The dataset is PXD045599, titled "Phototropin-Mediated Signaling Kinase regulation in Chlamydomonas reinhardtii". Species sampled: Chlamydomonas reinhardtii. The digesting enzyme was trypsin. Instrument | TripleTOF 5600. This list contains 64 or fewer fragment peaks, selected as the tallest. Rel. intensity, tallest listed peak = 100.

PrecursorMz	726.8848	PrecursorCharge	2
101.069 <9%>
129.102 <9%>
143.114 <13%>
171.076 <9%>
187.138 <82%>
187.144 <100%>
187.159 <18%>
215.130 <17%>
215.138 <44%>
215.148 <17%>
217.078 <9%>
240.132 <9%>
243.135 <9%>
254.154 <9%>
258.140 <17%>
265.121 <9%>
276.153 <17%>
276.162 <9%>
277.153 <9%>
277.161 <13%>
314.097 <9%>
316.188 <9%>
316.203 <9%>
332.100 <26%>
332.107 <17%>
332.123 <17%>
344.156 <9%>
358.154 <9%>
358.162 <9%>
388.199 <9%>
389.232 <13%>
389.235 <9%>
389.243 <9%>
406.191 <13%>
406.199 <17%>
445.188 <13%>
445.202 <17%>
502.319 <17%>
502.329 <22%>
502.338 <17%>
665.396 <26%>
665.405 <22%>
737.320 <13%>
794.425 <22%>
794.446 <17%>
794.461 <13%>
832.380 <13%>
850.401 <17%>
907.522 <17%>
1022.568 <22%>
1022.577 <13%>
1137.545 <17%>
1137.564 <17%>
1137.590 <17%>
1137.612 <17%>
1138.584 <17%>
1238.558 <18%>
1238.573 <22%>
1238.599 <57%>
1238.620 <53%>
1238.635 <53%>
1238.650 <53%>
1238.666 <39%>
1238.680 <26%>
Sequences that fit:
1. TITDDLEYLIEK - high
Calculated mass: 1451.7395 Da
Error: +10.7 ppm
Intensity explained: 32%
Bond coverage: 8 of 11
Peak annotations: 187.144 = a2 | 1238.620 = y10 | 215.138 = b2 | 665.396 = y5 | 794.425 = y6 | 258.140 = y2-H2O | 276.153 = y2 | 332.107 = int. TDD | 406.199 = int. LEY | 502.319 = y4 | 907.522 = y7 | 1137.564 = y9 | 129.102 = y1-H2O | 314.097 = int. TDD-H2O | 316.188 = b3 | 358.162 = int. DLE | 389.243 = y3